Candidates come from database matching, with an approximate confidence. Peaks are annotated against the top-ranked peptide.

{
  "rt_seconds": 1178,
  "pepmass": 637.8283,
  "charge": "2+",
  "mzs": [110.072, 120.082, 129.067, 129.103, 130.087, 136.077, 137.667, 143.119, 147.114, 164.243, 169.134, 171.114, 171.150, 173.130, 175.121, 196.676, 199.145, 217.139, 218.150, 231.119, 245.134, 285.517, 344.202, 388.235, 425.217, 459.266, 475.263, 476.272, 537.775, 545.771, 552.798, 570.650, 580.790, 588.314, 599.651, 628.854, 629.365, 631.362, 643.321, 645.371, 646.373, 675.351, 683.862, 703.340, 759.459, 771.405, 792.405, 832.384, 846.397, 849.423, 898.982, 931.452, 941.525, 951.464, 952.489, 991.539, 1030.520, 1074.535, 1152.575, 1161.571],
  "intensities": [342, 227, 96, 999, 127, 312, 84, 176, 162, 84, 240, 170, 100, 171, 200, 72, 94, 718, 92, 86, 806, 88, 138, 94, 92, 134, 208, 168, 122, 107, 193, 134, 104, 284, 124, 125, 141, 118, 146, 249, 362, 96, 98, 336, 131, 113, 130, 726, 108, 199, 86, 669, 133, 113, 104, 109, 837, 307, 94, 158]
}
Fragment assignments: y1 (175.121) | y3 (388.235) | y4 (459.266) | y5 (588.314) | y6 (703.340) | y7 (832.384) | y8 (931.452) | y9 (1030.520) | y10 (1161.571) | b2 (245.134) | b3 (344.202) | a2 (217.139)
Call: IMVVEDEAVNR
Assignment confidence: 99%
Modifications: none | Chemical formula: C53H91N15O19S | Calculated monoisotopic mass: 1273.6336 Da | Intensity explained: 39% | Bonds covered: 9 of 10 | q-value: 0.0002 | Observed mass: 1273.642 Da | Residues whose order the peaks leave open: V9-N10

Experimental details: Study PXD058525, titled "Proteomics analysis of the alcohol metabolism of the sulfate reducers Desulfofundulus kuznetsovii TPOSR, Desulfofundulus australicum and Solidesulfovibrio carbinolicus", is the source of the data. The sample: material: cells; genotype: wild type; treatment: electron donor: ethanol; dose: 20 mM; medium: sulfate basal medium with cobalt and vitamin B12; time: mid-exponential phase. enzyme=trypsin. Mass spectrometer Orbitrap Exploris 480, fragmentation HCD.